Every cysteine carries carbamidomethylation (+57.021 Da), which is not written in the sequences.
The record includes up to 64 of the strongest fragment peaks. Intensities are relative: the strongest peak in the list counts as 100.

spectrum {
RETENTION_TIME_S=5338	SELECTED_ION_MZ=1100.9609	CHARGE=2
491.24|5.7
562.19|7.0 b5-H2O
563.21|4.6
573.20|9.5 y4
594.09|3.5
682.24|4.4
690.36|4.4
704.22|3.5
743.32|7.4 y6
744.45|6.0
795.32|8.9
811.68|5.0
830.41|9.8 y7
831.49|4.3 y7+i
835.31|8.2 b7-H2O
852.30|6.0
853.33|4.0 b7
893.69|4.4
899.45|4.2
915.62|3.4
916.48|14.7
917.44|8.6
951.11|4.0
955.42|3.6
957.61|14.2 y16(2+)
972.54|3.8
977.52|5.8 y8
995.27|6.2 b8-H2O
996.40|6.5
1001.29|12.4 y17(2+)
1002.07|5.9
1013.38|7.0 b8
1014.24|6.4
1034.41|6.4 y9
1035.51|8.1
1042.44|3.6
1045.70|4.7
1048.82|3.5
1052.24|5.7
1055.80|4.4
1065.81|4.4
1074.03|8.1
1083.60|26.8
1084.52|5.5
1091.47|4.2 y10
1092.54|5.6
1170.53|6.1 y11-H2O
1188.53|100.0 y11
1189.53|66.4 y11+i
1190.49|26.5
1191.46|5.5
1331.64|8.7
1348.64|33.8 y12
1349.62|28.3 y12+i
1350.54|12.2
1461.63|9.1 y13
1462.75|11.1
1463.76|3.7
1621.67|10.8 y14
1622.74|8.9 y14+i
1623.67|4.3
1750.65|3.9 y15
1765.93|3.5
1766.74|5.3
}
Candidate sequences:
1) EASYECLCPGGFSGLHCEK [99%]
Theoretical neutral mass: 2199.9024 Da; Mass error: +2.2 ppm; Bond coverage: 13 of 18; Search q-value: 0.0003; Order not shown by the fragments: E1-A2, G14-L15, H16-K19

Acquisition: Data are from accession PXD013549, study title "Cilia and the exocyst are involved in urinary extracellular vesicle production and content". Species sampled: Canis lupus familiaris. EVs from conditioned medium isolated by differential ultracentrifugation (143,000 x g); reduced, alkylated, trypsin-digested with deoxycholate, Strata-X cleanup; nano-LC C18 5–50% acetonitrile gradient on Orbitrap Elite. Conditions of this sample: strain: MDCK; material: extracellular vesicles from conditioned medium; medium: MEM with 5% exosome-depleted FBS; extract: ultracentrifugation pellet, tryptic digest. The peptides result from digestion with trypsin. Measurements were performed with LTQ Orbitrap Elite as the instrument. The fragment scans are low resolution (about ±0.5 m/z).